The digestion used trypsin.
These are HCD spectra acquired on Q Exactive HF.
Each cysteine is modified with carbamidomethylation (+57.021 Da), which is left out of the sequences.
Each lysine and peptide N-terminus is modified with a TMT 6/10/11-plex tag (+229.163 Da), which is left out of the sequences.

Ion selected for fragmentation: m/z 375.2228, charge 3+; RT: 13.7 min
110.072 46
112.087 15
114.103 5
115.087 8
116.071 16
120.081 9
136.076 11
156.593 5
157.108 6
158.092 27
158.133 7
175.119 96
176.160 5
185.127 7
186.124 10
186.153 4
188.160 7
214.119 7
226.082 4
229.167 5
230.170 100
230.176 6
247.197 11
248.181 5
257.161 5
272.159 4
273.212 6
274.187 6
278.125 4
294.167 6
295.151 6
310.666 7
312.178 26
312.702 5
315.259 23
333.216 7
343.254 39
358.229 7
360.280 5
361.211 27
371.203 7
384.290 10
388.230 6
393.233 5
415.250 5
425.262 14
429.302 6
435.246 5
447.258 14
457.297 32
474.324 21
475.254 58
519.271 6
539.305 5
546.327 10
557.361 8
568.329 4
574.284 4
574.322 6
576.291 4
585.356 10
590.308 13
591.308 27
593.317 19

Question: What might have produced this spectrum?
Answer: INQNLHR
Posterior probability: 99%

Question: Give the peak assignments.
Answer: 175.12 is y1, 312.18 is y2, 156.59 is y2^2, 425.26 is y3, 539.31 is y4, 343.25 is b1, 457.30 is b2, 585.36 is b3, 157.11 is y1-H2O, 158.09 is y1-NH3, 294.17 is y2-H2O, 295.15 is y2-NH3, 568.33 is b3-NH3, 315.26 is a1, 429.30 is a2, 557.36 is a3, 110.07 is Imm-H, 112.09 is Imm-R-NH3, 230.17 is cleaved tag

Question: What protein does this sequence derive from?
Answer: Ubiquitin conjugation factor E4 A (UBE4A, Q14139), residues 532 to 538.

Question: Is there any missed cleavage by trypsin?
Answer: Missed cleavages: none.